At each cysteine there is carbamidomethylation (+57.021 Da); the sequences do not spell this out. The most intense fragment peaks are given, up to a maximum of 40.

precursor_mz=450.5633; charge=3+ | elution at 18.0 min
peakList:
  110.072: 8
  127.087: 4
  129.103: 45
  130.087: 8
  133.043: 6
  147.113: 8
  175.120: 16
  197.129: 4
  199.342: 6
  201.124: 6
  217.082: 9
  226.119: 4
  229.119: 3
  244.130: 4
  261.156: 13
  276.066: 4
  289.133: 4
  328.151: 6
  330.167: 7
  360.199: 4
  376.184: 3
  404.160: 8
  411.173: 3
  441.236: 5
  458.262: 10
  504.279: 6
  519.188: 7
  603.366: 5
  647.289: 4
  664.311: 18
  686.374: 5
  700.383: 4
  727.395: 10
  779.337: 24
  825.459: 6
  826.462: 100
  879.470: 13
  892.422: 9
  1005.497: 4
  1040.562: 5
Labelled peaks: 147.113 = y1 | 261.156 = y2 | 376.184 = y3 | 504.279 = y4 | 664.311 = y5 | 779.337 = y6 | 892.422 = y7 | 1005.497 = y8 | 458.262 = b4 | 686.374 = b6 | 129.103 = y1-18 | 130.087 = y1-17 | 244.130 = y2-17 | 647.289 = y5-17 | 328.151 = b3-17 | 441.236 = b4-17 | 330.167 = internal TDL | 404.160 = internal DCK | 519.188 = internal DCKD | 133.043 = C(cam) immonium
Candidate sequences:
- KTDLIDCKDNK [0.99]
Modified residues: only the fixed ones | Formula: C55H96N16O21S | Calculated monoisotopic mass: 1348.6657 Da | Mass error: +1.8 ppm | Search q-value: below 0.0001 | Source protein: Ribosomal RNA small subunit methyltransferase A (rsmA, A0A0B7GT92) | Residues: 207-217 | Precursor neutral mass: 1348.668 Da | Residues whose order the peaks leave open: K1-D3

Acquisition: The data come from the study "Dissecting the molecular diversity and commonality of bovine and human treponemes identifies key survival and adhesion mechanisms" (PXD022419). Sample conditions: organism: Treponema phagedenis; material: cell pellet. Peptides were generated by digestion with trypsin. The measurements were made on Q Exactive.